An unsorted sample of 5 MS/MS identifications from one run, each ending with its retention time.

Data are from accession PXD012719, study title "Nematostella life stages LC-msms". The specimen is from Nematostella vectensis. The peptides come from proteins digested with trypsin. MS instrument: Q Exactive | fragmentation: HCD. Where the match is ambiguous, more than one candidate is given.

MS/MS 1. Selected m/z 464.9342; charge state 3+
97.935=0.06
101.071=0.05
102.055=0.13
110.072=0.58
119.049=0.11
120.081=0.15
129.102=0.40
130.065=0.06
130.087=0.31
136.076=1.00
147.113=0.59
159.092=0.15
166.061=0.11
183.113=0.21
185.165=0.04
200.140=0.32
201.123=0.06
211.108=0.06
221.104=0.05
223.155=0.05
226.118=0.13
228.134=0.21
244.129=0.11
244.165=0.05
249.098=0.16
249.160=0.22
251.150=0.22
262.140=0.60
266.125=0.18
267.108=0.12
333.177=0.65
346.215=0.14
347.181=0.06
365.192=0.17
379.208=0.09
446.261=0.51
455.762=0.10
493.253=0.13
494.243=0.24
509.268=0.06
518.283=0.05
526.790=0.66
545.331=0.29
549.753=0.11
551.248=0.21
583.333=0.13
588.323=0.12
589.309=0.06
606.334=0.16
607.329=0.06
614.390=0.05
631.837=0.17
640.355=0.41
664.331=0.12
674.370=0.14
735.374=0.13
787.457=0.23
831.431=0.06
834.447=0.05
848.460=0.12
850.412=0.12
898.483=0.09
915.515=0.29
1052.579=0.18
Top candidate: INIHQLEVLADK
Confidence: 99%
Fragment annotation: y9^2 at 526.790, y3 at 333.177, y2 at 262.140, y1 at 147.113, imm. H at 110.072, y4 at 446.261, y11^2 at 640.355, y1-H2O at 129.102, a2 at 200.140, y1-NH3 at 130.087, y8 at 915.515, y5 at 545.331, y7 at 787.457, internal-IH at 251.150, b2 at 228.134, y9 at 1052.579, internal-HQ at 266.125, internal-NIH at 365.192, y11-NH3^2 at 631.837, b5 at 606.334, y6 at 674.370, internal-NIHQ at 493.253, imm. E at 102.055, y10^2 at 583.333, b5-H2O at 588.323, b7 at 848.460, y2-H2O at 244.129, y8-NH3 at 898.483, internal-IHQ at 379.208, b2-NH3 at 211.108, b7-NH3 at 831.431, b5-NH3 at 589.309, internal-IH-CO at 223.155, imm. Q at 101.071
RT: 84.8 min

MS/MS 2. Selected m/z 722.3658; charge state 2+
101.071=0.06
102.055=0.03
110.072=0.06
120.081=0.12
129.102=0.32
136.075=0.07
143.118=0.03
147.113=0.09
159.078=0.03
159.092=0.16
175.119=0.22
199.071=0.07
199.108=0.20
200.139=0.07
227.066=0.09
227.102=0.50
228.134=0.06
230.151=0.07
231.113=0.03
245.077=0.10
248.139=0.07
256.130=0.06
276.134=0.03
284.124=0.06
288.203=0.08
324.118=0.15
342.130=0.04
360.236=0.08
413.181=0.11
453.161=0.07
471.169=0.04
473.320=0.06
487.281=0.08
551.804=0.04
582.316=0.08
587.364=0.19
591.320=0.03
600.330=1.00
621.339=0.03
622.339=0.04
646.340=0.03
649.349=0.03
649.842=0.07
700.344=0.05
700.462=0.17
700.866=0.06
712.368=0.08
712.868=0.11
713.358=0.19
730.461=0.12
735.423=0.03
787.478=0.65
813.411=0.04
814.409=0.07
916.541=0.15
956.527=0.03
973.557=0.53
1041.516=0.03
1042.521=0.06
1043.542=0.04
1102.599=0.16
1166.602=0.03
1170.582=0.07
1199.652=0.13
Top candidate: EDPEWSLNIK[Carbamidomethyl]R
Confidence: 90%
Fragment annotation: y9^2 at 600.330, y6 at 787.478, y7 at 973.557, internal-PE at 227.102, y1 at 175.119, internal-PE-CO at 199.108, precursor-H2O^2 at 713.358, y4 at 587.364, imm. W at 159.092, y8 at 1102.599, b3-H2O at 324.118, y9 at 1199.652, internal-PEW at 413.181, b2 at 245.077, b2-H2O at 227.066, y2 at 360.236, y7^2 at 487.281, internal-LN-CO at 200.139, b4-H2O at 453.161, y3 at 473.320, internal-LN at 228.134, y8^2 at 551.804, b3 at 342.130, b4 at 471.169, y9-H2O^2 at 591.320, y7-NH3 at 956.527, a1 at 102.055
RT: 70.3 min

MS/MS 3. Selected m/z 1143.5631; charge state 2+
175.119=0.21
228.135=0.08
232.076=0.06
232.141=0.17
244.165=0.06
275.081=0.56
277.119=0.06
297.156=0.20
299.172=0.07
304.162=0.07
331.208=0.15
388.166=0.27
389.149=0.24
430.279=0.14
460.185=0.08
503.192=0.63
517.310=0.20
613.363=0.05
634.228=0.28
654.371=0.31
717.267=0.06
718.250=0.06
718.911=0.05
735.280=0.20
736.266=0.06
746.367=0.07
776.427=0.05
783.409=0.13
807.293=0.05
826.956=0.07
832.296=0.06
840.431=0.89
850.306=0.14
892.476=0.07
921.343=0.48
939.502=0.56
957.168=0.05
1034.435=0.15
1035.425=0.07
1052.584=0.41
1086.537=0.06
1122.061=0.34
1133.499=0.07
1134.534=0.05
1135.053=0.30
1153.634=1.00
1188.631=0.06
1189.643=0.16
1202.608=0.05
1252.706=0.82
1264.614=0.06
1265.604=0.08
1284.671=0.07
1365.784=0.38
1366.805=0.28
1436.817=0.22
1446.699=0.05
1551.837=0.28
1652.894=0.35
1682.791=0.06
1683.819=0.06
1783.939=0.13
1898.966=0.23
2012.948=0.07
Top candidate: [Carbamyl]-AC[Carbamidomethyl]IDMTDALVTLVGEHSVVGR
Confidence: 90%
Fragment annotation: y11 at 1153.634, y8 at 840.431, y12 at 1252.706, b4 at 503.192, y9 at 939.502, b2 at 275.081, b8 at 921.343, y10 at 1052.584, y13 at 1365.784, y16 at 1652.894, y6 at 654.371, precursor-NH3^2 at 1135.053, y15 at 1551.837, b5 at 634.228, b3 at 388.166, internal-C[Carbamidomethyl]ID at 389.149, y18 at 1898.966, y14 at 1436.817, y1 at 175.119, b6 at 735.280, y5 at 517.310, y2 at 232.141, y3 at 331.208, b9 at 1034.435, b7 at 850.306, y4 at 430.279, y17 at 1783.939, y7 at 783.409, y16^2 at 826.956, b10 at 1133.499, y17^2 at 892.476, y20^2 at 1086.537, b6-H2O at 717.267, b7-H2O at 832.296, b13 at 1446.699, y14^2 at 718.911, y15^2 at 776.427
RT: 147.6 min

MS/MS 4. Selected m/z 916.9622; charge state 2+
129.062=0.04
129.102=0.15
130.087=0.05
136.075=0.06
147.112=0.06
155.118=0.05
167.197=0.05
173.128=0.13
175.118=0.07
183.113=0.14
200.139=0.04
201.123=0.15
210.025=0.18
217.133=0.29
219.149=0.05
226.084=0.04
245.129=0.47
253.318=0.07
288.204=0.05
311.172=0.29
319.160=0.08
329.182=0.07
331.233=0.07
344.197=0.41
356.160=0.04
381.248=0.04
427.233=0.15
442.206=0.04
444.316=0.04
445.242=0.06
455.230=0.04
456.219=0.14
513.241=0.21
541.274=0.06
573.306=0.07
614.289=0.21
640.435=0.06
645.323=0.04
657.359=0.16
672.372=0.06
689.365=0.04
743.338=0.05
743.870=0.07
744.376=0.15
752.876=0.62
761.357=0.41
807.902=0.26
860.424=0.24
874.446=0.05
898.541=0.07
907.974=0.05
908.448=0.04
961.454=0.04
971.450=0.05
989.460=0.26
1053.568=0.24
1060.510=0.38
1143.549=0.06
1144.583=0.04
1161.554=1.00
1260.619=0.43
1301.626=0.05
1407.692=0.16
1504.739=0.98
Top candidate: LSQPFVTAEVFTGHDGK
Confidence: 99%
Fragment annotation: y11 at 1161.554, y14 at 1504.739, y14^2 at 752.876, internal-PF at 245.129, y12 at 1260.619, y7 at 761.357, internal-PFV at 344.197, y10 at 1060.510, b3-H2O at 311.172, internal-PF-CO at 217.133, y15-H2O^2 at 807.902, y9 at 989.460, y8 at 860.424, y6 at 614.289, y5 at 513.241, y13 at 1407.692, b2 at 201.123, y1-H2O at 129.102, y4 at 456.219, b2-H2O at 183.113, a2 at 173.128, y3 at 319.160, b3 at 329.182, b5 at 573.306, y14-H2O^2 at 743.870, y11-H2O at 1143.549, b6 at 672.372, internal-PFVT at 445.242, y1 at 147.112, y9-H2O at 971.450, y1-NH3 at 130.087, internal-PFVTAE at 645.323, precursor-NH3^2 at 908.448
RT: 86.8 min

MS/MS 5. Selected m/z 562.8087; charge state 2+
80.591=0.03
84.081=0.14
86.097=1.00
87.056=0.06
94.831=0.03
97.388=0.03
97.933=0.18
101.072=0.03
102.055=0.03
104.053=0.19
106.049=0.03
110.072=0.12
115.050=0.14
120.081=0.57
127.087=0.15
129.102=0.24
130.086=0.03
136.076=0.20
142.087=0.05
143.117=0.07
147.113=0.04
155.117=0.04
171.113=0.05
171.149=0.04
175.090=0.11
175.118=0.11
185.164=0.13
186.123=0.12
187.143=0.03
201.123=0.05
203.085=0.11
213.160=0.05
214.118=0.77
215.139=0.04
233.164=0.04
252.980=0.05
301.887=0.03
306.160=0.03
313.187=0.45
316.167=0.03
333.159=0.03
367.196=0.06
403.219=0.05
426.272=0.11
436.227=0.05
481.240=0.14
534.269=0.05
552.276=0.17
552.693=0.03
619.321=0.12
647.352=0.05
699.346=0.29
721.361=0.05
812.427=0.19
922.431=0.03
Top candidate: [Carbamyl]-AVVLFANYGK
Confidence: 90%
Fragment annotation: imm. L/I at 86.097, b2 at 214.118, imm. F at 120.081, b3 at 313.187, y6 at 699.346, y1-H2O at 129.102, imm. Y at 136.076, y7 at 812.427, y5 at 552.276, b1 at 115.050, imm. K-NH3 at 84.081, y4 at 481.240, internal-VL-CO at 185.164, a2 at 186.123, b4 at 426.272, y3 at 367.196, a1 at 87.056, internal-VL at 213.160, y1 at 147.113, y1-NH3 at 130.086
RT: 126.3 min